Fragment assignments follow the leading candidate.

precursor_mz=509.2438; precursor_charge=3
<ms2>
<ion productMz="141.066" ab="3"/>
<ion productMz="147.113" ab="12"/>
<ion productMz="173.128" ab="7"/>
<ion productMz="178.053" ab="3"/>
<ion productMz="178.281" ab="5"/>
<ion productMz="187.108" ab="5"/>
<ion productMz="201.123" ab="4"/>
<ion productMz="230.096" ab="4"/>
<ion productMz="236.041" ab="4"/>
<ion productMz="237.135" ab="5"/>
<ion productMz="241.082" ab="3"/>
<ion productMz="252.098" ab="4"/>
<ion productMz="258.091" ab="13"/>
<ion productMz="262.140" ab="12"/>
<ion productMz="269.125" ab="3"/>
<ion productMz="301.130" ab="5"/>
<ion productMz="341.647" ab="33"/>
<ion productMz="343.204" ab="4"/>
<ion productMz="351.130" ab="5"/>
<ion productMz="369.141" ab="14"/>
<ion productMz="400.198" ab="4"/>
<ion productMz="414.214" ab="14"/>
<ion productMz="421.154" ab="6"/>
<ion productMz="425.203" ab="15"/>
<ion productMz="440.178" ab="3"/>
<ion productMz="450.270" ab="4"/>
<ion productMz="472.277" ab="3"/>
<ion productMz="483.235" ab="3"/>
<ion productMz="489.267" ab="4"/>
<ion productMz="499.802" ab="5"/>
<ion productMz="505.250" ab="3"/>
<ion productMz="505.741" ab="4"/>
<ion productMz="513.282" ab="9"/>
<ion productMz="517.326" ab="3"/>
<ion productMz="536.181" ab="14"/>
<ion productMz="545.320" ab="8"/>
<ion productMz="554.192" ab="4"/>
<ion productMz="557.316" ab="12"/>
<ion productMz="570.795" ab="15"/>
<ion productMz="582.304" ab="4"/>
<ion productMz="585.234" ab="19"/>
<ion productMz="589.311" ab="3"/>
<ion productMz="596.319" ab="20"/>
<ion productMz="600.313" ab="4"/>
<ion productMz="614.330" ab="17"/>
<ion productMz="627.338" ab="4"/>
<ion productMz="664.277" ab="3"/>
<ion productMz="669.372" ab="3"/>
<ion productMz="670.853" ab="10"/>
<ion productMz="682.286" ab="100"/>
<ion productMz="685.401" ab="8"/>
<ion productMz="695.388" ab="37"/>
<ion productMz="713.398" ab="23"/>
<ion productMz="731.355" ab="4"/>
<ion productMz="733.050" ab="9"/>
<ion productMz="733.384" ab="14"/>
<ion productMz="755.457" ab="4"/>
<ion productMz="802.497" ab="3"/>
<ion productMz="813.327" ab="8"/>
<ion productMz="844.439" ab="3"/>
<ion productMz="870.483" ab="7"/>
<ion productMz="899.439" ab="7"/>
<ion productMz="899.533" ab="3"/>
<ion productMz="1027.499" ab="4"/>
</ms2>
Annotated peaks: y1 = 147.113; VT-CO internal = 173.128; VT internal = 201.123; PC(cam)-CO internal = 230.096; HV internal = 237.135; PC(cam) internal = 258.091; y2 = 262.140; YH internal = 301.130; y5++ = 341.647; YHV internal = 400.198; b3 = 414.214; PC(cam)Y internal = 421.154; y3 = 425.203; b4 = 513.282; PC(cam)YD internal = 536.181; y4 = 585.234; b5-H2O = 596.319; b5 = 614.330; y5-H2O = 664.277; y5 = 682.286; a6 = 685.401; b6-H2O = 695.388; b6 = 713.398; y6 = 813.327; b7 = 844.439
Sequence: IYHVTVMPC(cam)YDK
Match confidence: very high
Modifications: carbamidomethylation on C9 | Theoretical neutral mass: 1524.7105 Da | Measured neutral mass: 1524.710 Da | Residues the ladder does not order: I1-H3

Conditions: The study covers Homo sapiens and Mus musculus. Conditions of this sample: genotype: JMJD5 catalytically dead mutant. Digestion of the proteins employed trypsin. Spectra were recorded on Orbitrap Fusion Lumos using HCD fragmentation.